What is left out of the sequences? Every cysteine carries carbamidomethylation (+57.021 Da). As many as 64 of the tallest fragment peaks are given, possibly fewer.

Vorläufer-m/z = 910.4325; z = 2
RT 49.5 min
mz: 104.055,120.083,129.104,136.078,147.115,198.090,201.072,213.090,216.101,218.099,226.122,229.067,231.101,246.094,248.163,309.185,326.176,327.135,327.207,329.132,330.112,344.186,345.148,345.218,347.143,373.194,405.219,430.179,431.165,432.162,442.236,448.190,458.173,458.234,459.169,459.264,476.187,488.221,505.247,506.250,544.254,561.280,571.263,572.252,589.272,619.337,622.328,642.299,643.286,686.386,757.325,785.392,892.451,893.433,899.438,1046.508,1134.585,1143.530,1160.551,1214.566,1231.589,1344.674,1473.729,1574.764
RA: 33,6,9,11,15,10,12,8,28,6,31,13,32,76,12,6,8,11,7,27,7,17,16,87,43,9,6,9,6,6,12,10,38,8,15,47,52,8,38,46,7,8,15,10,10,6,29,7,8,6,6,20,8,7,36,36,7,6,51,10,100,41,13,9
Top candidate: MNTEIANFNYYNPTK
Estimated probability: 99%
Alternative assignments: nothing close
Mods: none
Chemical formula: C81H118N20O26S
Matched intensity: 79%
Bonds covered: 13 of 14
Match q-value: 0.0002
Observed mass: 1818.850 Da
Stretches of unproven order: M1-N2
Identified fragments: y10 at 1231.589, y3 at 345.218, b2 at 246.094, b4 at 476.187, y9 at 1160.551, y4 at 459.264, b3 at 347.143, y11 at 1344.674, b4-H2O at 458.173, y7 at 899.438, y8 at 1046.508, Imm-M at 104.055, TE internal at 231.101, y5 at 622.328, NT internal at 216.101, b3-H2O at 329.132, y6 at 785.392, TEI internal at 344.186, b5-H2O at 571.263, y1 at 147.115, b2-NH3 at 229.067, y12 at 1473.729, y2 at 248.163, y4-NH3 at 442.236, Imm-Y at 136.078, NT-H2O internal at 198.090, a4 at 448.190, y10-NH3 at 1214.566, b5 at 589.272, y13 at 1574.764, y1-H2O at 129.104, b6-NH3 at 643.286, TEI-H2O internal at 326.176, a5 at 561.280, TE-H2O internal at 213.090, b6-H2O at 642.299, b3-NH3 at 330.112, y3-H2O at 327.207, y9-NH3 at 1143.530, Imm-F at 120.083, a2 at 218.099, b7-NH3 at 757.325

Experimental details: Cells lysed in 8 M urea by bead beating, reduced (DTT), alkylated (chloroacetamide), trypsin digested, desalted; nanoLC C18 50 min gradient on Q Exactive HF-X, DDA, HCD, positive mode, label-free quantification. Sample details: material: bacterial cells; medium: meat simulation medium; time: exponential growth phase. Proteins were subjected to digestion with trypsin. Run on Q Exactive HF-X, fragmented with HCD.